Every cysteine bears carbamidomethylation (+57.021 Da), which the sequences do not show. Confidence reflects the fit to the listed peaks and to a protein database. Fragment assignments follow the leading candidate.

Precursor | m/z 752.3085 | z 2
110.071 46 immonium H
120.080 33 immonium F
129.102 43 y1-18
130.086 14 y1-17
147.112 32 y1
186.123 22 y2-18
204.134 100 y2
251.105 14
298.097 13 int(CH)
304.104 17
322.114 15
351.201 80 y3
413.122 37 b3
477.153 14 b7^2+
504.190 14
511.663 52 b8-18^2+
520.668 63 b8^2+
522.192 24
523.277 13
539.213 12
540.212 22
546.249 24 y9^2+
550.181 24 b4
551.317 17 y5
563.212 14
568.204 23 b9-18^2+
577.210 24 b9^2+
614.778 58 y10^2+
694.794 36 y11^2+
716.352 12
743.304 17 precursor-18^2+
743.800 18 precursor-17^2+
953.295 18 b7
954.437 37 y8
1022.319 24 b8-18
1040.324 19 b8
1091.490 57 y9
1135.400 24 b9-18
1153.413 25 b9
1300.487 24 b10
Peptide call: DCHHCNESLFGK, confident, 99%
Modifications: only the fixed ones
Molecular formula: C61H90N20O21S2
Precursor error: -0.4 ppm
Backbone bonds with an ion: 9 of 11
From protein: Four and a half LIM domains protein 2 (FHL2, Q14192)
Residues: 6-17
Neutral mass: 1502.602 Da

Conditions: Derived from Homo sapiens. The sample: strain: HCA2-hTert; material: primary fibroblasts; genotype: ATG7 knockout; treatment: heavy SILAC labeling (13C6 Arg, 13C6 Lys); time: 6 days of labeling; medium: SILAC MEM with 15% dialyzed FBS; setting: confluent quiescent culture. Tandem mass spectra were obtained by HCD.